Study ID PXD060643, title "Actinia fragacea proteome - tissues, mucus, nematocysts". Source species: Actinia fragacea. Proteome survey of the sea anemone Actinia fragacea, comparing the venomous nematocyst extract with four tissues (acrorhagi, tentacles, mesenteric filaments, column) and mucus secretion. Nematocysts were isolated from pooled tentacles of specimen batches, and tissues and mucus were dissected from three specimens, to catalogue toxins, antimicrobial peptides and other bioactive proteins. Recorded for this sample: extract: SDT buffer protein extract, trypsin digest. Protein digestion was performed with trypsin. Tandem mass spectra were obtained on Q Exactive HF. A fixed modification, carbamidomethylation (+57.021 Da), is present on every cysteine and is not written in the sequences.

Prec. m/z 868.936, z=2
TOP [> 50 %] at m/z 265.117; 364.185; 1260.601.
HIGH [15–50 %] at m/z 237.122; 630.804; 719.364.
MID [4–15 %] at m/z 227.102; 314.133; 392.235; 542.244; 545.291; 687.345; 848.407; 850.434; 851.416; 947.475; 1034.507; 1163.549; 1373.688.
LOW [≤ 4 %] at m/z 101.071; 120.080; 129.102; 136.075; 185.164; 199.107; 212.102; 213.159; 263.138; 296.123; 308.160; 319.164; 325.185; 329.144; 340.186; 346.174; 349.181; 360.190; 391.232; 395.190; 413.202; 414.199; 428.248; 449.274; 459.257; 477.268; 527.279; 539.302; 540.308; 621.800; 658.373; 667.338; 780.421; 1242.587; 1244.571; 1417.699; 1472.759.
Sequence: TYVLPESVEPSSVSSR, 0.99
Modifications: none | Monoisotopic mass: 1735.8628 Da | Bonds covered: 9 of 15 | Residues the ladder does not order: T1-Y2, P10-V13, S14-R16
Fragment matches:
immonium Y 136.08
internal VL-CO 185.16
internal PE-CO 199.11
internal VL 213.16
internal PE 227.10
a(2) 237.12
internal YV 263.14
b(2) 265.12
internal PES-H2O 296.12
internal PES 314.13
internal LPE 340.19
b(3)-H2O 346.17
y(3) 349.18
b(3) 364.19
internal PESV 413.20
a(4) 449.27
b(4)-H2O 459.26
b(4) 477.27
internal PESVE 542.24
y(12)-H2O++ 621.80
y(12)++ 630.80
y(13)++ 687.35
y(7) 719.36
y(8) 848.41
y(9) 947.48
y(10) 1034.51
y(11) 1163.55
y(12)-H2O 1242.59
y(12) 1260.60
y(13) 1373.69
y(14) 1472.76